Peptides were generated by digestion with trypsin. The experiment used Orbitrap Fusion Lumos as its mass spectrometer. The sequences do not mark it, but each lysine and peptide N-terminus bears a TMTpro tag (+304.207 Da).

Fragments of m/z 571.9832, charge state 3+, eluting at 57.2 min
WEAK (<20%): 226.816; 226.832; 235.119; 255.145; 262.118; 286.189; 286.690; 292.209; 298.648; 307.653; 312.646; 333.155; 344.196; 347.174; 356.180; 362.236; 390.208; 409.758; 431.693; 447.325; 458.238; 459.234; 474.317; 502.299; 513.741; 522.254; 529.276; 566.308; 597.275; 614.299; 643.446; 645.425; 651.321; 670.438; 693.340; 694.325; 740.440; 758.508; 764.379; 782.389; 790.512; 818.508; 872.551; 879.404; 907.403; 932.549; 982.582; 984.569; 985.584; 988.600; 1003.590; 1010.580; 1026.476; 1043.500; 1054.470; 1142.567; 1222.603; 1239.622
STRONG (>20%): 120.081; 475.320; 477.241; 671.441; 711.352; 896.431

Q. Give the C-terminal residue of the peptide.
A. Arginine, written R.

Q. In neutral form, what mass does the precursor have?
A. That works out to 1712.928 Da: (m/z − 1.00728) × 3.

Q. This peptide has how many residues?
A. A total of 13 residues.

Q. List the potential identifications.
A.
- GIPVFNAPHSNTR - 0.99

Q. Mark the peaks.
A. 390.208 -> y(3) +NTR; 477.241 -> y(4) +S; 614.299 -> y(5) +H; 307.653 -> y(5) 2+; 711.352 -> y(6) +P; 356.180 -> y(6) 2+; 782.389 -> y(7) +A; 896.431 -> y(8) +N; 1043.500 -> y(9) +F; 522.254 -> y(9) 2+; 1142.567 -> y(10) +V; 1239.622 -> y(11) +P; 362.236 -> b(1) +G; 475.320 -> b(2) +I; 671.441 -> b(4) +PV; 818.508 -> b(5) +F; 932.549 -> b(6) +N; 1003.590 -> b(7) +A; 459.234 -> y(4)-H2O; 597.275 -> y(5)-NH3; 298.648 -> y(5)-H2O 2+; 693.340 -> y(6)-H2O; 694.325 -> y(6)-NH3; 347.174 -> y(6)-H2O 2+; 764.379 -> y(7)-H2O; 879.404 -> y(8)-NH3; 1026.476 -> y(9)-NH3; 513.741 -> y(9)-NH3 2+; 1222.603 -> y(11)-NH3; 985.584 -> b(7)-H2O; 447.325 -> a(2); 643.446 -> a(4); 790.512 -> a(5); 566.308 -> parent-NH3 3+; 235.119 -> internal PH; 262.118 -> internal FN; 333.155 -> internal FNA; 344.196 -> internal PVF; 458.238 -> internal PVFN; 529.276 -> internal PVFNA; 120.081 -> immonium F
Further peaks fit a co-eluting peptide: VIQLNPR/2 at m/z 572.36, with 645.425 -> b(3); 740.440 -> y(6); 758.508 -> b(4); 872.551 -> b(5)